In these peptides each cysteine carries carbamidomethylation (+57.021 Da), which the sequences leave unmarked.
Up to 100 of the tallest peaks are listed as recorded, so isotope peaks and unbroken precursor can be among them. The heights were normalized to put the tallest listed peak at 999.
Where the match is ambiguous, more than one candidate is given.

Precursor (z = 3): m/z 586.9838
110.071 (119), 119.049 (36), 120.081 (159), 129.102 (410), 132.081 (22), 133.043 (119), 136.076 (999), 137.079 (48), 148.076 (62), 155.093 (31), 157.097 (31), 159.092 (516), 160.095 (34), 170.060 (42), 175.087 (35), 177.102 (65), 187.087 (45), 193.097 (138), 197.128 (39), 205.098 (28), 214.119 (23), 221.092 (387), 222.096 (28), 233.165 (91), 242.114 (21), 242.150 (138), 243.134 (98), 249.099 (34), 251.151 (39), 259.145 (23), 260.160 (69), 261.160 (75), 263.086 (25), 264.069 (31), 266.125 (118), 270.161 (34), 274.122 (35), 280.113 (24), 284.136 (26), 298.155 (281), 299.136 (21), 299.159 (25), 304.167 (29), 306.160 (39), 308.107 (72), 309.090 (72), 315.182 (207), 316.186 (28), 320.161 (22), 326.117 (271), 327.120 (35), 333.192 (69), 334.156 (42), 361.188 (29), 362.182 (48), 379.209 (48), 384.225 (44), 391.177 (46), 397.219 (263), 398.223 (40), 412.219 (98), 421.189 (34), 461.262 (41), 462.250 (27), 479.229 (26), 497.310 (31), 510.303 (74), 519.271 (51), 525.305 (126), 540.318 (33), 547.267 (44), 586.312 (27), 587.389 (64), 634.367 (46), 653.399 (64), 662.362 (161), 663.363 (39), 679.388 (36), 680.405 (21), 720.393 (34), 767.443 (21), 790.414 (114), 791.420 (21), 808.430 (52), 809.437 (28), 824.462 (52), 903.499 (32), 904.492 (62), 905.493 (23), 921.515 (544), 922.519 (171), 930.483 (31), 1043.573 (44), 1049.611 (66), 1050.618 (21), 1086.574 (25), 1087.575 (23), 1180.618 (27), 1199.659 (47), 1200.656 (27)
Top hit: YGVGFWKPGSGIIHQI
Assignment confidence: 0.99
Monoisotopic mass: 1757.9253 Da | Error: +2.4 ppm | Intensity explained: 68% | Bonds covered: 10 of 15 | From protein: Aconitate hydratase, mitochondrial (ACO2, Q99798) | Position in protein: 161-176 | Species: Homo sapiens | Observed mass: 1757.930 Da | Residues whose order the peaks leave open: Y1-G2, G4-W6, G11-I12, Q15-I16
Fragment ions:
ion	m/z
imm. Y	136.076
y(9)	921.515
imm. W	159.092
int. GV-CO	129.102
b(2)	221.092
y(3)	397.219
int. WK	315.182
y(9) isotope	922.519
imm. F	120.081
y(2)-H2O	242.150
a(2)	193.097
y(10)++	525.305
imm. H	110.071
int. HQ	266.125
int. PGSGI	412.219
y(2)-NH3	243.134
y(4)	510.303
y(2)	260.160
y(10)	1049.611
int. GF-CO	177.102
y(9)-NH3	904.492
y(8)	824.462
int. GFWK	519.271
y(3)-H2O	379.209
imm. Y isotope	137.079
int. GFW	391.177
y(7)++	384.225
int. FW	334.156
y(9)++	461.262
y(3) isotope	398.223
int. IH	251.151
int. FW-CO	306.160
imm. W isotope	160.095
y(13)++	720.393
y(9)-H2O	903.499
int. GV	157.097
int. VGF	304.167
int. GVGF	361.188
int. GF	205.098
b(2) isotope	222.096
int. WK isotope	316.186
int. FWK	462.250
y(9)-NH3 isotope	905.493
int. GVG	214.119
b(3)	320.161
y(6)	680.405
y(7)	767.443
int. PGSG	299.136
int. PGS	242.114
y(10) isotope	1050.618

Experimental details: The sample was taken from Homo sapiens. Sample conditions: clinical group: histologically normal; time: adult; material: B cells; extract: basic reversed-phase peptide fractionation; method: basic reversed-phase fractionation, LTQ Orbitrap Elite; fraction: 06. The spectra were recorded with HCD fragmentation.